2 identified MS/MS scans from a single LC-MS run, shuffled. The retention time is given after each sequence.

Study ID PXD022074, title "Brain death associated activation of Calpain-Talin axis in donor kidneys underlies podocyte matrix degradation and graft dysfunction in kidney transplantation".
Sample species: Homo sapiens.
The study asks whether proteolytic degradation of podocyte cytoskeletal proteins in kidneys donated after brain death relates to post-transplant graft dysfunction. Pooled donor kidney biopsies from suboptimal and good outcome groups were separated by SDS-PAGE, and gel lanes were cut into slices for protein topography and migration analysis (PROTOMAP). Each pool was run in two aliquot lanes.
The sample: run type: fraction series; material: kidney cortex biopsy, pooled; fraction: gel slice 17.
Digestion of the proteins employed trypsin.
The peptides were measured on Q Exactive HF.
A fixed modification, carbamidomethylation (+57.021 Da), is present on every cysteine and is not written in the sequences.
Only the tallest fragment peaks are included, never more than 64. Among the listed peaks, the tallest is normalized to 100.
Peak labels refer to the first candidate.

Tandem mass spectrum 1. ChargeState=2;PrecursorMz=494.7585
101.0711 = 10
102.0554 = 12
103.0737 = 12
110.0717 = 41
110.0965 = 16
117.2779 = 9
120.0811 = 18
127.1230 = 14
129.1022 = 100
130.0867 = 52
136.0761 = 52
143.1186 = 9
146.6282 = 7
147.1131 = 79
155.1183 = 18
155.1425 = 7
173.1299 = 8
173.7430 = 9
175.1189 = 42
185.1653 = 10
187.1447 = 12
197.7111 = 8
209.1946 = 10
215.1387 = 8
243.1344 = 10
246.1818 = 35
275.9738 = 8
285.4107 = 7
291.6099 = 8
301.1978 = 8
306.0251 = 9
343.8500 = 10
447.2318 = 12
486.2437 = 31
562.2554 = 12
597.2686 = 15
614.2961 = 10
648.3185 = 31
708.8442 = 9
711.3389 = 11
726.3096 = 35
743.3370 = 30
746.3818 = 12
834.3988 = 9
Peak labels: 147.11 y1, 246.18 y2, 648.32 y6, 834.40 y7, 155.12 b1, 614.30 b5, 743.34 b6, 129.10 y1-H2O, 130.09 y1-NH3, 597.27 b5-NH3, 726.31 b6-NH3, 127.12 a1, 486.24 prec-NH3(2+), 102.06 imm E
Candidates:
- [Delta:H(2)C(2)]-KWGTDEVK - 90%
Elution time: 31.2 minutes

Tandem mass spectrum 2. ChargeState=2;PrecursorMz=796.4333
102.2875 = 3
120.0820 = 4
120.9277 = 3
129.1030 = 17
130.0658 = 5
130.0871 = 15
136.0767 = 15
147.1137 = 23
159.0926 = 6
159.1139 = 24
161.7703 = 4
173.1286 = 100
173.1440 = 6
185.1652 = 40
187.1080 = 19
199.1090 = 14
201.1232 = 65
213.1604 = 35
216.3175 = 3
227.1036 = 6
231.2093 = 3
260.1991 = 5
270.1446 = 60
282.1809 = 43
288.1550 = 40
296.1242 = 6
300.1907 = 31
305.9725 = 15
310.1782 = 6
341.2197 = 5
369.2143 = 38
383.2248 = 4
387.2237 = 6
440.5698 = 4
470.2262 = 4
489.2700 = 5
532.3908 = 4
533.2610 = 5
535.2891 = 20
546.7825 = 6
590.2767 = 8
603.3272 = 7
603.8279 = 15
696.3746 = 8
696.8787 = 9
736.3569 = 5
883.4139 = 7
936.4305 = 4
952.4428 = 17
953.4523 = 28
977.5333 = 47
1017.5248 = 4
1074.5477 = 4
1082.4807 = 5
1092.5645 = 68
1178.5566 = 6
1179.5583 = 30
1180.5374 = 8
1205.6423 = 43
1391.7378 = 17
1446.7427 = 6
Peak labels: 147.11 y1, 260.20 y2, 977.53 y8, 489.27 y8(2+), 1092.56 y9, 546.78 y9(2+), 1205.64 y10, 603.33 y10(2+), 1391.74 y12, 696.37 y12(2+), 201.12 b2, 288.16 b3, 387.22 b4, 129.10 y1-H2O, 130.09 y1-NH3, 270.14 b3-H2O, 369.21 b4-H2O, 173.13 a2, 159.11 VS-CO internal, 185.17 VL-CO internal, 187.11 VS internal, 213.16 VL internal, 282.18 SVL-H2O internal, 300.19 SVL internal, 120.08 imm F, 159.09 imm W, 696.88 y12(2+) isotope
Candidates:
- TVSVLN[Deamidated]GGFRNWLK - 99%
Elution time: 56.6 minutes